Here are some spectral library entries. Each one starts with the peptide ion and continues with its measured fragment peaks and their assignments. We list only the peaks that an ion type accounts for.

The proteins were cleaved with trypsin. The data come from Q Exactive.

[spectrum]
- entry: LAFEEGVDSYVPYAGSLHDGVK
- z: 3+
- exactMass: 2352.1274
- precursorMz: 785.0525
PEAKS
110.072/6 imm H
120.081/69 imm F
129.103/10 y1-H2O
130.086/5 y1-NH3
136.076/62 imm Y
147.113/9 y1
157.134/10 a2
173.056/2 DG internal
185.129/15 b2
191.118/4 AF-CO internal
201.123/4 SL internal
203.067/2 DS internal
219.113/5 AF internal
223.108/5 SY-CO internal
233.129/26 PY-CO internal
235.107/2 YA internal
249.124/8 FE-CO internal
251.103/2 SY internal
253.093/7 HD internal
261.124/11 PY internal
272.124/2 GVD internal
277.119/16 FE internal
303.203/6 y3
332.160/4 PYA internal
332.196/2 b3
348.120/6 DSY-H2O internal
348.158/2 AFE internal
366.130/3 DSY internal
389.184/1 PYAG internal
406.162/5 FEE internal
409.184/2 HDGV internal
418.228/5 y4
555.291/17 y5
668.375/3 y6
755.407/2 y7
812.426/18 y8
861.408/2 b8
883.468/30 y9
1046.526/10 y10
1143.581/100 y11
1242.655/2 y12
Match probability: 99%